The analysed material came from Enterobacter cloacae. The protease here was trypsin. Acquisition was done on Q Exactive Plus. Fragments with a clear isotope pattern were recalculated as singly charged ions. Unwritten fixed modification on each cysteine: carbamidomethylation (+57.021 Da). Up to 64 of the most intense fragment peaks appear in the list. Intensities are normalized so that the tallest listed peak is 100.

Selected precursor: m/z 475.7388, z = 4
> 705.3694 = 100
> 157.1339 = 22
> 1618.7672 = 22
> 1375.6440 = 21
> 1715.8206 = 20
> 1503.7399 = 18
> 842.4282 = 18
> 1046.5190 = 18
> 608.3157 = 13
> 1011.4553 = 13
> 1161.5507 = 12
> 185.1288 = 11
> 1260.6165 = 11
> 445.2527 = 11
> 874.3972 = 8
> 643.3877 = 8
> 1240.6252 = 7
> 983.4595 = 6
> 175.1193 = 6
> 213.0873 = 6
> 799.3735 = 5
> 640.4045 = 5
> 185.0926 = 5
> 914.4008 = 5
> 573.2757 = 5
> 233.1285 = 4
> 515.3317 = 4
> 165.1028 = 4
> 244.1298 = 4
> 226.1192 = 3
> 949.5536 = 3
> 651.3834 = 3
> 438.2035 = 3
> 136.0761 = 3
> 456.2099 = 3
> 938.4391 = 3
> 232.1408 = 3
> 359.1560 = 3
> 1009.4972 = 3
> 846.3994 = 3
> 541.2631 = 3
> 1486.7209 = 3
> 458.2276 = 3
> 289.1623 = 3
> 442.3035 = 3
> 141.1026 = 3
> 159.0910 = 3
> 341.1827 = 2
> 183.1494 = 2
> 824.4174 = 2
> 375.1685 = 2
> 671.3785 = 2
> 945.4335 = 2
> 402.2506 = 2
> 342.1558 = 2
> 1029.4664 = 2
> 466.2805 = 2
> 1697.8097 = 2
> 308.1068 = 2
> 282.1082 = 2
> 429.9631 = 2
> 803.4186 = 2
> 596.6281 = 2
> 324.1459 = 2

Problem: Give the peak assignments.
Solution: y1+ +R at 175.1193 | y2+ +G at 232.1408 | y4+ +NV at 445.2527 | y5+ +Y at 608.3157 | y6+ +P at 705.3694 | y7+ +H at 842.4282 | y9+ +GF at 1046.5190 | y10+ +D at 1161.5507 | y11+ +V at 1260.6165 | y12+ +D at 1375.6440 | y13+ +K at 1503.7399 | y14+ +D at 1618.7672 | y15+ +P at 1715.8206 | b2+ +IA at 185.1288 | y13-NH3+ at 1486.7209 | y15-H2O+ at 1697.8097 | a2+ at 157.1339 | internal PD-CO at 185.0926 | internal PD at 213.0873 | internal DK at 244.1298 | internal PDK at 341.1827 | internal GFH at 342.1558 | internal DKD at 359.1560 | internal PYN at 375.1685 | internal PDKD at 456.2099 | internal DKDV at 458.2276 | imm. Y at 136.0761

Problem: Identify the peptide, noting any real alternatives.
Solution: IAPDKDVDGFHPYNVGR (firm, 99%)